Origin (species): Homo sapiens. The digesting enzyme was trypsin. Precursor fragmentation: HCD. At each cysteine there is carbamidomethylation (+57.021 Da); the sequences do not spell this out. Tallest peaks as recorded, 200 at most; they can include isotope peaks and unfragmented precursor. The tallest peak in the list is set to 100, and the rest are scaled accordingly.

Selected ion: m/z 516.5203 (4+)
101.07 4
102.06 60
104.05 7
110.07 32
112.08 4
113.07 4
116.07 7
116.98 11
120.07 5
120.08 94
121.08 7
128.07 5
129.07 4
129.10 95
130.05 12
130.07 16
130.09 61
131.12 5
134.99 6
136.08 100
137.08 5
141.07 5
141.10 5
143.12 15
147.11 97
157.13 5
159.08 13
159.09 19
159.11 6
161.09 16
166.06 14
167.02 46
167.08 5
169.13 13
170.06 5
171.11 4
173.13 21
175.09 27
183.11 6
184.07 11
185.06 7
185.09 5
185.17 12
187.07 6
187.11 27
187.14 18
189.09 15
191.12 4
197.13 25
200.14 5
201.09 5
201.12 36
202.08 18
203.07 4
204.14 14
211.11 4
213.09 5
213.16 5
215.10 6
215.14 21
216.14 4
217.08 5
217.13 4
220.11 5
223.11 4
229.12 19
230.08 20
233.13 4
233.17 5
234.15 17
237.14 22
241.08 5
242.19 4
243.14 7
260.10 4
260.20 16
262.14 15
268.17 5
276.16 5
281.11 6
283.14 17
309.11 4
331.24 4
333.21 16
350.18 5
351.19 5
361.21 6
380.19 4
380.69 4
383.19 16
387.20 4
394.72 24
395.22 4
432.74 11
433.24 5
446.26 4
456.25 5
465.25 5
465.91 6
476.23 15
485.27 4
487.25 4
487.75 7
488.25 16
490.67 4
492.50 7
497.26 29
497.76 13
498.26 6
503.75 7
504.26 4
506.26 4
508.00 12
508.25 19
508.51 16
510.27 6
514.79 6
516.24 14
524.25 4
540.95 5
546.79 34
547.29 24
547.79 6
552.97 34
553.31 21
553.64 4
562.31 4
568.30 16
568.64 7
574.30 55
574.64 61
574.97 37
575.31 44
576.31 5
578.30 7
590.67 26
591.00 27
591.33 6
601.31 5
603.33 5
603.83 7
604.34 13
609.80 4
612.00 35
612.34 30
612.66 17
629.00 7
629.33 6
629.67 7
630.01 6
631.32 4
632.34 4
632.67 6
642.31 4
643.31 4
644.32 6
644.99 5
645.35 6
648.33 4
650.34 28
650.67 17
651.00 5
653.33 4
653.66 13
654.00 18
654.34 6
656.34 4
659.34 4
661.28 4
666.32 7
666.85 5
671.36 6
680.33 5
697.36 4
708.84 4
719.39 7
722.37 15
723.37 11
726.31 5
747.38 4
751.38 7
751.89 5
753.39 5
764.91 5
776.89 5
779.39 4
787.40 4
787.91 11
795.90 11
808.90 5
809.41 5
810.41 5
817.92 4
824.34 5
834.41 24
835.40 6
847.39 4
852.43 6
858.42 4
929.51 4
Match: NDLTREEIVELM[+15.9949]RDVSK (prob. 0.99)
Chemical formula: C85H147N25O32S
Precursor error: +7.6 ppm
Share of listed intensity explained: 36%
From protein: Caspase-3 (CASP3, P42574)
Position in protein: 89-105
Taxon: Homo sapiens
Neutral mass: 2062.052 Da
Peak labels: immonium E (102.06), immonium M (104.05), y1-H2O (129.10), y1-NH3 (130.09), y1 (147.11), a2 (202.08), y2-H2O (216.14), b2 (230.08), y2 (234.15), y3 (333.21), TRE internal (387.20), y7++ (432.74), y7++ isotope (433.24), y8-H2O++ (488.25), y8++ (497.26), y8++ isotope (497.76), y8++ 2nd isotope (498.26), y9-CH4SO++ (514.79), TREE internal (516.24), y9++ (546.79), y9++ isotope (547.29), y9++ 2nd isotope (547.79), y14+++ (574.30), y14+++ isotope (574.64), y14+++ 2nd isotope (574.97), y14+++ 3rd isotope (575.31), y10++ (603.33), y10++ isotope (603.83), y15+++ (612.00), y15+++ isotope (612.34), b11-NH3++ (648.33), y16+++ (650.34), y16+++ isotope (650.67), y16+++ 2nd isotope (651.00), y11-NH3++ (659.34), y6 (751.38), y14-NH3++ (852.43), y8-CH4SO (929.51)